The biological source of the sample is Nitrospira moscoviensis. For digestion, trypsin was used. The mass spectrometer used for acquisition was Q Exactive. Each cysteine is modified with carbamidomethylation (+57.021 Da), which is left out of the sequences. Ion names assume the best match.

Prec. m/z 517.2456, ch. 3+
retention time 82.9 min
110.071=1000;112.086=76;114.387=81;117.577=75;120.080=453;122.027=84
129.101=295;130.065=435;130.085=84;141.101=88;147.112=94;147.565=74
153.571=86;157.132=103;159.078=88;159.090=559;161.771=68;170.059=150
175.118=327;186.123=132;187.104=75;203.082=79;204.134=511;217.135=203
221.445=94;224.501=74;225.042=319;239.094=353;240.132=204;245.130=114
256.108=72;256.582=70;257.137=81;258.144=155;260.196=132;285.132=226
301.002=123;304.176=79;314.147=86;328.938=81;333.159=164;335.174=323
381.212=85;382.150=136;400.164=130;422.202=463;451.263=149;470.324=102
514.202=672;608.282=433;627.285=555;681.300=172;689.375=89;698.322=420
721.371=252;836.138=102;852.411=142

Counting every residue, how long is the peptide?
Its length is 13 residues.

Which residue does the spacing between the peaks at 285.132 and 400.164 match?
Spacing 115.032 -> aspartate (D), residue mass 115.027.

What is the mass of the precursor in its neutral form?
The neutral mass is 1548.715 Da, from (m/z − 1.00728) × 3.

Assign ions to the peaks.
{"110.071": "imm H", "120.080": "imm F", "129.101": "y1-18", "130.085": "y1-17", "147.112": "y1", "159.090": "imm W", "186.123": "y2-18", "187.104": "y2-17", "203.082": "AM internal", "204.134": "y2", "217.135": "ML-28 internal", "245.130": "ML internal", "257.137": "a2", "285.132": "b2", "314.147": "b5^2", "335.174": "y3", "382.150": "b3-18", "400.164": "b3", "422.202": "y4", "514.202": "b4", "608.282": "y5", "627.285": "b5", "681.300": "b6-17", "698.322": "b6", "721.371": "y6", "852.411": "y7"}

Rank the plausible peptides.
1. HFDNLAMLWSMGK, probability 0.99